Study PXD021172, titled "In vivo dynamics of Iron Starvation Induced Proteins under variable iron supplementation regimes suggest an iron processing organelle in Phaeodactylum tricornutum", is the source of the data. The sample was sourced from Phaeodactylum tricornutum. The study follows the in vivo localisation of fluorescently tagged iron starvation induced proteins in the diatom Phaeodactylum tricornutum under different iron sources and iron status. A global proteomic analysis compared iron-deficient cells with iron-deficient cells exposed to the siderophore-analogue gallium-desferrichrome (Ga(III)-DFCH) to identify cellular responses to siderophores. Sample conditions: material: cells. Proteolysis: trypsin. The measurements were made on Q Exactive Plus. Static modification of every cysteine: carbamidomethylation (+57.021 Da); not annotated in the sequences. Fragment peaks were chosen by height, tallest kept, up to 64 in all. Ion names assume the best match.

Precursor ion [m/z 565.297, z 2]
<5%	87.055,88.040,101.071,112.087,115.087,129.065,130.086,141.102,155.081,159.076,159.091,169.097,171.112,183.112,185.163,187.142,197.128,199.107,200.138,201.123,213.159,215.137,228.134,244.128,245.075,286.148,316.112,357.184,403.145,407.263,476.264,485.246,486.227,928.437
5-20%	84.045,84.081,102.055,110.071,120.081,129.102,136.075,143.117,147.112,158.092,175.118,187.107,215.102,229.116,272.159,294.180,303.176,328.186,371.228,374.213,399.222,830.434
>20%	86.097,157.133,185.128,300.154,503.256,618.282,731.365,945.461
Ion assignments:
175.118: y1 +R
303.176: y3 +GA
374.213: y4 +A
503.256: y5 +E
618.282: y6 +D
731.365: y7 +L
830.434: y8 +V
945.461: y9 +D
185.128: b2 +AI
300.154: b3 +D
399.222: b4 +V
158.092: y1-NH3
286.148: y3-NH3
357.184: y4-NH3
485.246: y5-H2O
486.227: y5-NH3
928.437: y9-NH3
157.133: a2
272.159: a3
371.228: a4
101.071: int(AG-CO)
129.065: int(AG)
185.163: int(VL-CO)
187.107: int(DV-CO)
201.123: int(ID-CO)
213.159: int(VL)
215.102: int(DV)
229.116: int(ID)
245.075: int(DE)
316.112: int(DEA)
328.186: int(IDV)
84.045: imm E-H2O
86.097: imm L/I
88.040: imm D
102.055: imm E
112.087: imm R-NH3
Candidate: AIDVLDEAGAR [almost certain, 99%]
Modifications: none
Elemental formula: C47H80N14O18
Calculated mass: 1128.5775 Da
Backbone bonds with an ion: 8 of 10
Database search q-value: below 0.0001
Protein match: ATP-dependent clp protease ATP-binding subunit (clpC, A0A6B9XNB8)
Observed mass: 1128.579 Da